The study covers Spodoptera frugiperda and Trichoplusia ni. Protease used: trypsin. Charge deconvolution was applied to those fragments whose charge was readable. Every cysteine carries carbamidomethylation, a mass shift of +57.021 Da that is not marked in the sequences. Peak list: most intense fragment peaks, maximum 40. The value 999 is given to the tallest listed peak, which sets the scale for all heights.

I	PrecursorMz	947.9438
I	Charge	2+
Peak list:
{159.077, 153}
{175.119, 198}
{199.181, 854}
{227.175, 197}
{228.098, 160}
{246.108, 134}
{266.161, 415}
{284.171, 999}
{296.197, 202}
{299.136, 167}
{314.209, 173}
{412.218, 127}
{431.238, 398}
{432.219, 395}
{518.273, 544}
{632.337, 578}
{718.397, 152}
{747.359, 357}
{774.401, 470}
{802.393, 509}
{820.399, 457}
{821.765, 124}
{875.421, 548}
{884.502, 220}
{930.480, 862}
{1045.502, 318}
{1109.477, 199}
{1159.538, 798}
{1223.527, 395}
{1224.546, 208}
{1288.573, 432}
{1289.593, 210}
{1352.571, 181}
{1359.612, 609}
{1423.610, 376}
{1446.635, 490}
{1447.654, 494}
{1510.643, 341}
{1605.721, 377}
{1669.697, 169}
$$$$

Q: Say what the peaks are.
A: 175.119 -> y1 +R, 432.219 -> y3 +QE, 632.337 -> y5 +SI, 747.359 -> y6 +D, 875.421 -> y7 +Q, 1223.527 -> y10 +NSM(+15.99), 1352.571 -> y11 +E, 1423.610 -> y12 +A, 1510.643 -> y13 +S, 227.175 -> b2 +LI, 314.209 -> b3 +S, 1159.538 -> y10-CH4SO, 1288.573 -> y11-CH4SO, 1359.612 -> y12-CH4SO, 296.197 -> b3-H2O, 1446.635 -> b14-NH3, 199.181 -> a2, 228.098 -> int. SAS-H2O, 246.108 -> int. SAS

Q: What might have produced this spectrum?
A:
1) LISASAENSM(+15.99)QDSIQER (very strong, 99%)